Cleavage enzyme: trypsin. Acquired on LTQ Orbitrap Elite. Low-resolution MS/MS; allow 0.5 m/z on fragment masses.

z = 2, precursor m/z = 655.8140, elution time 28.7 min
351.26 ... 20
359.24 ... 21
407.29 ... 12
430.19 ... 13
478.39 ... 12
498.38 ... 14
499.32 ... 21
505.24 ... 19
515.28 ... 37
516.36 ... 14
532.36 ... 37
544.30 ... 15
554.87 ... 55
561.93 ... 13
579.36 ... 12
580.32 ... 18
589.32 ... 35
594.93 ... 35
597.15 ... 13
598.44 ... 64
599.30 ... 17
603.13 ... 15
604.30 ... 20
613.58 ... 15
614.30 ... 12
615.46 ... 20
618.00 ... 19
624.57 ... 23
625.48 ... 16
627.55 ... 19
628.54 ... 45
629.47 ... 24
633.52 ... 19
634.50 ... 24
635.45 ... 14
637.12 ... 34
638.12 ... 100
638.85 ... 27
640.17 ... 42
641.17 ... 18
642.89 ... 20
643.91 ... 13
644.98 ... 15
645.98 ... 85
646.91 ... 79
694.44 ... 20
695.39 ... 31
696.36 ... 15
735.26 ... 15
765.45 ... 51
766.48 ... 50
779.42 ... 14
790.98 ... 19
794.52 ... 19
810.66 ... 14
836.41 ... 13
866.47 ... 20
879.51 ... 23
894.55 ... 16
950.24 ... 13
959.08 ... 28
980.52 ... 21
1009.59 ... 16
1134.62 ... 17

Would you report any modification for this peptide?
None.

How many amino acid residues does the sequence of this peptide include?
12 residues in total.

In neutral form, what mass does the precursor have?
1309.613 Da, obtained as 2 × (m/z − 1.00728).

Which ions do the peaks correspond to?
407.29 -> y3+, 478.39 -> y4+, 515.28 -> b5-NH3+, 516.36 -> b5-NH3+ 13C, 532.36 -> b5+, 598.44 -> y11++, 779.42 -> y7+, 866.47 -> y8+, 980.52 -> y9+

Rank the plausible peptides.
1) DNTNSSDVAFLK 98%